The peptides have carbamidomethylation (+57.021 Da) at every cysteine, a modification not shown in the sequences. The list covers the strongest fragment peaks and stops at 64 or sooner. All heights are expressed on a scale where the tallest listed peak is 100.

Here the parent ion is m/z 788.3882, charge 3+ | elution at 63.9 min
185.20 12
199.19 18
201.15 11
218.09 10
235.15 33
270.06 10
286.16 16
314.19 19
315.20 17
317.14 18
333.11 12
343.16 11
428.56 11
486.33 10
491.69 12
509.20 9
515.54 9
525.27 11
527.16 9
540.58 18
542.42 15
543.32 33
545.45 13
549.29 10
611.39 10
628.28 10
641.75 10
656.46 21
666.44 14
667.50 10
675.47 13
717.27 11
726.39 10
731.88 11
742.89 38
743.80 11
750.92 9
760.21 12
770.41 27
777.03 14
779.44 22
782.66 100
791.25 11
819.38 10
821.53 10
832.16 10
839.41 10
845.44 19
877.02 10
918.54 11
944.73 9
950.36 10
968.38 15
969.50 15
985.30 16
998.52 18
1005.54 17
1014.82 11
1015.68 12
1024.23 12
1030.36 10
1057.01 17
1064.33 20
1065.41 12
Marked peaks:
y2 218.09
y3 317.14
y5 545.45
y7 717.27
y8 845.44
y10++ 549.29
y12++ 641.75
y18++ 985.30
y20+++ 742.89
b2 235.15
b4 542.42
b7 839.41
b8 968.38
b13++ 760.21
b18++ 1024.23
y2-NH3 201.15
prec-H2O+++ 782.66
Hits:
#1 HPCFIIAEIGQN(+0.98)HQGDIDVAK, 95%
Elemental formula: C103H159N29O33S; Theoretical neutral mass: 2362.1376 Da; Precursor error: +2.2 ppm; Share of listed intensity explained: 36%; Backbone bonds with an ion: 13 of 20; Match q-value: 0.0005; Source protein: N-acetylneuraminate-9-phosphate synthase (Nans, Q99J77); Location: 17-37; Protein's organism: Mus musculus; Precursor neutral mass: 2362.143 Da

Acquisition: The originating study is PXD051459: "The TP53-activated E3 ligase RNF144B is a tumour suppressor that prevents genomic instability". Source species: Mus musculus. Experimental condition: material: oncogene-expressing (E1A, HRas G12V) mouse embryonic fibroblasts; genotype: control shRNA (Renilla); medium: DMEM with 10% FBS. Digestion was done with trypsin. Fragmentation was carried out by HCD, with Orbitrap Eclipse as the instrument. Low-resolution MS/MS; allow 0.5 m/z on fragment masses.